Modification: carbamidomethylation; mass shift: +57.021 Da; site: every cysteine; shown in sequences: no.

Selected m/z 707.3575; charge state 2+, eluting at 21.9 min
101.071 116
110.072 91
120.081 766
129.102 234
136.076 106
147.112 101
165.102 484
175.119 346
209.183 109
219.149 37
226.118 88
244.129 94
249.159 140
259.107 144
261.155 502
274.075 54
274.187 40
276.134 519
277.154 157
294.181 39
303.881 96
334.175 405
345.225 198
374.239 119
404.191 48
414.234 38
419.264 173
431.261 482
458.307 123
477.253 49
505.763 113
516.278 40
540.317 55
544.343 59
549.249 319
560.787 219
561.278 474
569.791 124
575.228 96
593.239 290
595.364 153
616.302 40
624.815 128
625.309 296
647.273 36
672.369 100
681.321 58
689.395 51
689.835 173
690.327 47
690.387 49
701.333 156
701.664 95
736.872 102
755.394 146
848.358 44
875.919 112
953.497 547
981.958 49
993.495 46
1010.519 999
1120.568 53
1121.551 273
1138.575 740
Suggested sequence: FQQGPTCHLAVR 99%
Precursor error: +1.5 ppm; Explained intensity: 55%; Bonds covered: 9 of 11; From protein: Obscurin (OBSCN, Q5VST9); Position in protein: 2116-2127; Species: Homo sapiens
Fragment assignments:
101.071,imm. Q
110.072,imm. H
120.081,imm. F
175.119,y1
259.107,b2-NH3
274.187,y2
276.134,b2
345.225,y3
404.191,b3
458.307,y4
477.253,y8++
505.763,y9++
560.787,y10-H2O++
561.278,y10-NH3++
569.791,y10++
595.364,y5
624.815,y11-H2O++
625.309,y11-NH3++
755.394,y6
953.497,y8
993.495,y9-NH3
1010.519,y9
1120.568,y10-H2O
1121.551,y10-NH3
1138.575,y10

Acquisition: In terms of species, the sample is from Homo sapiens. Digestion was done with trypsin. These are HCD spectra acquired on Q Exactive.